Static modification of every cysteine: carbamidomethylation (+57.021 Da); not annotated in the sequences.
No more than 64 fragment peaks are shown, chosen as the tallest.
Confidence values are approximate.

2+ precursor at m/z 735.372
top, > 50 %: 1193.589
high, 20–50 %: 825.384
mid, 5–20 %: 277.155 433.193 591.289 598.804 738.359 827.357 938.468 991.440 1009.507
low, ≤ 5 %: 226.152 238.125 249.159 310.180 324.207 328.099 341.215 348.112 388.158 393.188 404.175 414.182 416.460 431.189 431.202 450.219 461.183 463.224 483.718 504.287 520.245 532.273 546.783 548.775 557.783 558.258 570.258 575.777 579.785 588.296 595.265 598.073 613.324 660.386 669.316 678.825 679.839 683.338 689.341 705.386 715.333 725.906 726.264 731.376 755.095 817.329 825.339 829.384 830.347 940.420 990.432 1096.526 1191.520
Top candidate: LYPSAISFQSSNR (99%)
Elemental formula: C65H100N18O21
From protein: (S)-2-haloacid dehalogenase (BruAb1_0587, Q57EG9)
Residues: 164-176
Order not shown by the fragments: S10-R13
Fragment matches: 249.16 a2; 277.16 b2; 463.22 y4; 532.27 b5; 548.78 y10++; 588.30 y11-H2O++; 591.29 y5; 678.83 y12++; 738.36 y6; 825.38 y7; 938.47 y8; 1009.51 y9; 1096.53 y10; 1193.59 y11

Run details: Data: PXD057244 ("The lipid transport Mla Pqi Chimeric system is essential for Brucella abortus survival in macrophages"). Material from Brucella abortus was analysed. Digestion enzyme: trypsin. Instrument for these spectra: timsTOF Pro.